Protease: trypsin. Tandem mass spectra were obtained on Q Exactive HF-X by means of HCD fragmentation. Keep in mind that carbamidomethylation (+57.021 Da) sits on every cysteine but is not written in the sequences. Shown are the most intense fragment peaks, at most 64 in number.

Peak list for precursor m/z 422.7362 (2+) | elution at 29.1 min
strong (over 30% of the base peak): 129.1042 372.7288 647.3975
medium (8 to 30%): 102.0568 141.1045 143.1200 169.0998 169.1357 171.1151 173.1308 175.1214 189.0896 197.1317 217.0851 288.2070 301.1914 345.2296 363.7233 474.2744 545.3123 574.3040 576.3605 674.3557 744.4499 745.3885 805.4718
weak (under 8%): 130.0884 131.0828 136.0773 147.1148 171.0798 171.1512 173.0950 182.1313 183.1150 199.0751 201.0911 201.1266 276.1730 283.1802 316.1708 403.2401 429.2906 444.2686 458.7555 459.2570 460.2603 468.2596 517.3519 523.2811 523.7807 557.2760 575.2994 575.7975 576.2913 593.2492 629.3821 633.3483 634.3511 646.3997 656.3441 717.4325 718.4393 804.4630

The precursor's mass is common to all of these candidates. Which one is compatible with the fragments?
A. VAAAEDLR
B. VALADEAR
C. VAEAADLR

C: VAEAADLR.

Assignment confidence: almost certain, 99%
Peak annotations: E immonium (102.0568) | a2 (143.1200) | b2 (171.1151) | y1 (175.1214) | y2 (288.2070) | y3 (403.2401) | y4 (474.2744) | y5 (545.3123) | y6-H2O (656.3441) | y6 (674.3557) | y7 (745.3885)
Likely also present: VPAFKPGK/2 at m/z 422.26, with y1 (147.1148) | b2 (197.1317) | y3 (301.1914) | y4 (429.2906) | y5 (576.3605) | y6 (647.3975) | y7 (744.4499)